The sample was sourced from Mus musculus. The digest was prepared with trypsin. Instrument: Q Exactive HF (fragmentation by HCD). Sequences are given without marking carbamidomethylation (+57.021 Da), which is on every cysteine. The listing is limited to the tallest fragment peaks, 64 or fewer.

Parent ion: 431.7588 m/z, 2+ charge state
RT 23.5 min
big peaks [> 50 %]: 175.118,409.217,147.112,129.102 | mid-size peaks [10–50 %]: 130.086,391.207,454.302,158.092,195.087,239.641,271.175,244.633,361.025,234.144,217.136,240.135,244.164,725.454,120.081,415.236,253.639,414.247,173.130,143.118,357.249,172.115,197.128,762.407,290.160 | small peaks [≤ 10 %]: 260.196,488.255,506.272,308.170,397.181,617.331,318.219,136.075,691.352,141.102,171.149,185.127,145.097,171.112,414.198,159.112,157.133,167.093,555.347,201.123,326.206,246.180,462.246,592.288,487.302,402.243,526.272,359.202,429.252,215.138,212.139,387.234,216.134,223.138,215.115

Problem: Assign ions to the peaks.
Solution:
y1-H2O	129.102
y1-NH3	130.086
int. GI-CO	143.118
y1	147.112
a2	167.093
int. GI	171.112
b2	195.087
int. IT-H2O	197.128
int. IT	215.138
b5-H2O^2	244.633
b5^2	253.639
y2	260.196
b3-H2O	290.160
b3	308.170
y6-NH3^2	326.206
y3	357.249
b4-H2O	391.207
b4	409.217
y4	454.302
b5-H2O	488.255
b5	506.272
y5	555.347
y7	725.454

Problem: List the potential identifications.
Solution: HGITPPLK
Match confidence: almost certain, 99%
Other candidates: none found

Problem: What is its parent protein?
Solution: Transcription initiation factor TFIID subunit 7-like (Taf7l, Q9D3R9), residues 229 to 236; the same sequence is also encoded elsewhere (other genes: 1).